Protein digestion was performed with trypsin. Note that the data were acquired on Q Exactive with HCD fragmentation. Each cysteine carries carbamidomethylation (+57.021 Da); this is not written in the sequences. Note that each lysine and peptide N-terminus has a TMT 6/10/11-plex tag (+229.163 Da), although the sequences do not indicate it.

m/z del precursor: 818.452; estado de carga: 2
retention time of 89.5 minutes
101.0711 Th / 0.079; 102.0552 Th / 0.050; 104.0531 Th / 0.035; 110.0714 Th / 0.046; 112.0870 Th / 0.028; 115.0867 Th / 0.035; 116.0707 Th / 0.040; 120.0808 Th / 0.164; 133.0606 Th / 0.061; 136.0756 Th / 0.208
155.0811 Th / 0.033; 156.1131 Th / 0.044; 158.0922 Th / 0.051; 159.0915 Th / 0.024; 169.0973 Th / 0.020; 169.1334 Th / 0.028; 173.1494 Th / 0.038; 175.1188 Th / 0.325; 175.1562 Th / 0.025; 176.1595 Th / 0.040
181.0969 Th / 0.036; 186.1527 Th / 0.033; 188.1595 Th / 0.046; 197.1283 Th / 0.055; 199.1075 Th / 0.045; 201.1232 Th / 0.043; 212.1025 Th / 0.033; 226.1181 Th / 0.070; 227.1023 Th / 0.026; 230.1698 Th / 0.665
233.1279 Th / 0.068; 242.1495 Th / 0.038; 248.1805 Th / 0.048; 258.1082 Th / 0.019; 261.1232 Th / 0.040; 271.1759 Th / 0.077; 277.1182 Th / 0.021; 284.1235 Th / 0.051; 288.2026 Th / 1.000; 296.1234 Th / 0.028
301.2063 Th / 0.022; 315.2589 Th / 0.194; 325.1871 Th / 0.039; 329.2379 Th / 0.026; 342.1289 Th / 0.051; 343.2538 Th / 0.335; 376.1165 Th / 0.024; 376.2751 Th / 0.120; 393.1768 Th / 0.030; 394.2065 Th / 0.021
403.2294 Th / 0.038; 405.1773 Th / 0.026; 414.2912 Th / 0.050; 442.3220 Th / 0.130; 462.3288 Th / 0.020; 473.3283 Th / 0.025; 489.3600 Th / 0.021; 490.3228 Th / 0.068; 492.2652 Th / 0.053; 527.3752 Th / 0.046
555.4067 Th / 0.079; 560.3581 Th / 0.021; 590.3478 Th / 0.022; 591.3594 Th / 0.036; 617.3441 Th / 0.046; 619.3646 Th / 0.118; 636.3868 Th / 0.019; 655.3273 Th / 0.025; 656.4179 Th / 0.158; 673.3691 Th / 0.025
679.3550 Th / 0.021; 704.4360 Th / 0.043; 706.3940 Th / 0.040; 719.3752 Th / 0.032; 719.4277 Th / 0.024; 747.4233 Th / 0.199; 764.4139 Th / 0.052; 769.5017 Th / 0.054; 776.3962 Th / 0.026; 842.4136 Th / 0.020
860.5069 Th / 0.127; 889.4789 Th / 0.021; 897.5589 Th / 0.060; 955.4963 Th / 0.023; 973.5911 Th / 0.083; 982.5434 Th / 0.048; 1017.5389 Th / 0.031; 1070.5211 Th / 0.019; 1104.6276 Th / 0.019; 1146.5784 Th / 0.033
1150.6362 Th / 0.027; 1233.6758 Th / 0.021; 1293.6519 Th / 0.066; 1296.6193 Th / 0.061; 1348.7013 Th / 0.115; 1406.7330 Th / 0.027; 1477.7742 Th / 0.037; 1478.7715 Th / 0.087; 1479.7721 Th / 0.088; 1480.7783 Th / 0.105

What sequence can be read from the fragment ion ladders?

The precursor's neutral mass is 1634.889 Da, given m/z 818.452 and charge 2+.

y ions, from the C-terminus, starting at water plus a proton (19.018):
y1 175.1188: +156.1010 = R
y2 288.2026: +113.0838 = L/I
y3 403.2294: +115.0268 = D
y? 776.3962: +373.1668 = an unresolved gap
y? 889.4789: +113.0827 = L/I
y? 1017.5389: +128.0600 = Q
y? 1146.5784: +129.0395 = E
y? 1293.6519: +147.0735 = F
Beyond the last y ion, up to the whole peptide (MH+): 342.24 = L/I with the terminal +229.16

Start at 1.007 (a proton) and follow the b series from the N-terminus:
b1 343.2538: +342.2465 = L/I with the terminal +229.16
b2 490.3228: +147.0690 = F
b3 619.3646: +129.0418 = E
b4 747.4233: +128.0587 = Q
b5 860.5069: +113.0836 = L/I
b6 973.5911: +113.0842 = L/I
b7 1104.6276: +131.0365 = M
b8 1233.6758: +129.0482 = E
b9 1348.7013: +115.0255 = D
Subtracting water and the last b ion from MH+: 269.18 = a gap, perhaps L/I + R

Matched peptide: LFEQILMEDIR. Calculated mass: 1634.890 Da. Caveat: nothing in these steps tells L from I.

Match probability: 0.99
Explained peaks: 101.0711: Q immonium, 102.0552: E immonium, 104.0531: M immonium, 112.0870: R-NH3 immonium, 120.0808: F immonium, 158.0922: y1-NH3, 175.1188: y1, 230.1698: intact tag, 242.1495: int. QI, 258.1082: int. EQ, 271.1759: y2-NH3, 277.1182: int. FE, 288.2026: y2, 315.2589: a1, 343.2538: b1, 376.1165: int. MED, 403.2294: y3, 405.1773: int. FEQ, 462.3288: a2, 490.3228: b2, 619.3646: b3, 719.4277: a4, 747.4233: b4, 776.3962: y6, 860.5069: b5, 889.4789: y7, 973.5911: b6, 1017.5389: y8, 1104.6276: b7, 1146.5784: y9, 1233.6758: b8, 1293.6519: y10, 1348.7013: b9